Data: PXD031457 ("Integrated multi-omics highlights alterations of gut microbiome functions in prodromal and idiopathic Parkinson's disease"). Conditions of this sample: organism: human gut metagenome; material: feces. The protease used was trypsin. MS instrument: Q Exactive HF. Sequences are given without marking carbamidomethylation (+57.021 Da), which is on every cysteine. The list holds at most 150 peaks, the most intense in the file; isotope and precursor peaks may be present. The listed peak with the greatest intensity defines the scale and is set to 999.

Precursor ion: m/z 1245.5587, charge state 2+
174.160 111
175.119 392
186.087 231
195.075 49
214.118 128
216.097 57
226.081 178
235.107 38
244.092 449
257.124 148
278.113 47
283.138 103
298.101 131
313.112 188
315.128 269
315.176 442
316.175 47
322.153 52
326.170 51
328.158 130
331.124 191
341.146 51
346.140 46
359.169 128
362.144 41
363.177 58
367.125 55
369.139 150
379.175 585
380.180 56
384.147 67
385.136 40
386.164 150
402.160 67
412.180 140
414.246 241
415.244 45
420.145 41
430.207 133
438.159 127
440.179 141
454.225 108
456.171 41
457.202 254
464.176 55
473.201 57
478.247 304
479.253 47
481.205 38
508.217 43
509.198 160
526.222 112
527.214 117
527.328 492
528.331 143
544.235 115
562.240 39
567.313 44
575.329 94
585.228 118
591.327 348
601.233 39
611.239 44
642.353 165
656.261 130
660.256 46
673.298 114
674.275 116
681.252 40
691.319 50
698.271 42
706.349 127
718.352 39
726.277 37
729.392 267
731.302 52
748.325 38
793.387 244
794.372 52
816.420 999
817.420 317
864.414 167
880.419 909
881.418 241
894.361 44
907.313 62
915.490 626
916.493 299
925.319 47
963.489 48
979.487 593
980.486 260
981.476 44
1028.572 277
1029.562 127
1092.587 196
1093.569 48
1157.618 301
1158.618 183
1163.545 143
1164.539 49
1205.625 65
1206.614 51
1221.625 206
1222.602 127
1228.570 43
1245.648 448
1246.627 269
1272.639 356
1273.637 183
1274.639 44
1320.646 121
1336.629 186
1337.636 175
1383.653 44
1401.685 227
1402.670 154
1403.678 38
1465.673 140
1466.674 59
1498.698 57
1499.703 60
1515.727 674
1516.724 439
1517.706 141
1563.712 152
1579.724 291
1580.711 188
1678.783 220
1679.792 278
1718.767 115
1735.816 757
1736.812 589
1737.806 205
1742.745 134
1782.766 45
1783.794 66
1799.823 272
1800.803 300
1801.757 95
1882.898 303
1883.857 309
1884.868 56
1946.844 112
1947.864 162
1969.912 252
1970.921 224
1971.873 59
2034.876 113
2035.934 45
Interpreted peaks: 175.119 y1; 214.118 b3; 257.124 AAN internal; 313.112 NES-18 internal; 315.128 ANE internal; 315.176 y3-64; 322.153 y2; 328.158 b4; 331.124 NES internal; 362.144 y3-17; 379.175 y3; 380.180 y3 13C; 386.164 AANE internal; 402.160 ANES internal; 414.246 y4-64; 440.179 b5-17; 457.202 b5; 464.176 GYNE internal; 478.247 y4; 479.253 y4 13C; 526.222 b6-18; 527.214 b6-17; 527.328 y5-64; 528.331 y5-64 13C; 544.235 b6; 591.327 y5; 642.353 y6-64; 673.298 b7-18; 674.275 b7-17; 706.349 y6; 729.392 y7-64; 731.302 b8-17; 748.325 b8; 793.387 y7; 816.420 y8-64; 817.420 y8-64 13C; 880.419 y8; 881.418 y8 13C; 894.361 b9-17; 915.490 y9-64; 916.493 y9-64 13C; 979.487 y9; 980.486 y9 13C; 1028.572 y10-64; 1092.587 y10; 1157.618 y11-64; 1158.618 y11-64 13C; 1221.625 y11; 1272.639 y12-64; 1273.637 y12-64 13C; 1274.639 y12-64 13C2; 1336.629 y12; 1337.636 y12 13C; 1401.685 y13-64; 1465.673 y13; 1466.674 y13 13C; 1515.727 y14-64; 1516.724 y14-64 13C; 1579.724 y14; 1678.783 y15-64; 1679.792 y15-64 13C; 1735.816 y16-64; 1736.812 y16-64 13C; 1737.806 y16-64 13C2; 1782.766 y16-17; 1799.823 y16; 1946.844 y17; 1969.912 y18-64; 1970.921 y18-64 13C
Proposed sequence: AAANESFGYNEDEIVSSDIVGM[Oxidation]R
P(correct): 0.99
Modifications: oxidation on M22
Elemental formula: C104H160N28O41S
Precursor error: +0.5 ppm
Share of listed intensity explained: 68%
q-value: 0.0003
Neutral mass: 2489.103 Da